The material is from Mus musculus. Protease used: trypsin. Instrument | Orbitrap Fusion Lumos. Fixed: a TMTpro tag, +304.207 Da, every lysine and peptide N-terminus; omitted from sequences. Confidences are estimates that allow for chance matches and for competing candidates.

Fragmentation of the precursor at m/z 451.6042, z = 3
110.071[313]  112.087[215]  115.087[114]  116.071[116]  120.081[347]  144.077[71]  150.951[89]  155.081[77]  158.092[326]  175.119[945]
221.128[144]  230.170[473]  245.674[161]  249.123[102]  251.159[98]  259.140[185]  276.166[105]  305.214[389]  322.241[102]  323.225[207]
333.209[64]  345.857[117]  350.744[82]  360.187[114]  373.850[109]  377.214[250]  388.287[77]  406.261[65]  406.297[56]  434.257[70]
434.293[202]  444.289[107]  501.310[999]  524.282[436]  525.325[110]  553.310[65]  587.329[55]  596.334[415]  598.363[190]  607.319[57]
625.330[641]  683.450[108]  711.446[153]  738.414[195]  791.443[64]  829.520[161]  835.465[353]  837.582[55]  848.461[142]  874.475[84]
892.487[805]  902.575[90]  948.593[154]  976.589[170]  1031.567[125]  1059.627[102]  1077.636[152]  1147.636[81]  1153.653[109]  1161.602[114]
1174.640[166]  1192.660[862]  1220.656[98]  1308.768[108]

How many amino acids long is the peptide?
It has 9 residues.

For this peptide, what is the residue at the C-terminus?
R (arginine).

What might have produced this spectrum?
RGPLTFTTR
Certainty: 99%

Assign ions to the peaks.
b2-NH3 (501.31), y1 (175.12), y8 (892.49), y5 (625.33), y4 (524.28), cleaved tag (305.21), y7 (835.47), imm(F) (120.08), y1-NH3 (158.09), y3 (377.21), imm(R-NH3) (112.09), y6 (738.41), b3-NH3 (598.36), y2-NH3 (259.14), b6 (976.59), b5 (829.52), a6 (948.59), b4-NH3 (711.45), b7 (1077.64), internal-TF-CO (221.13), y3-NH3 (360.19), y2 (276.17), b7-H2O (1059.63), internal-TF (249.12), b2-NH3²⁺ (251.16), y8-H2O (874.48), internal-GP (155.08), b5-H2O²⁺ (406.26), y5-H2O (607.32)

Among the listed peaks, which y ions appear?
y1, y2, y3, y4, y5, y6, y7 and y8.

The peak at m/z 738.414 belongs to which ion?
That peak, m/z 738.414, is y6: the last 6 residues (LTFTTR), charge 1+.

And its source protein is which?
Myosin-14 (Myh14, Q6URW6), residues 1951 to 1959.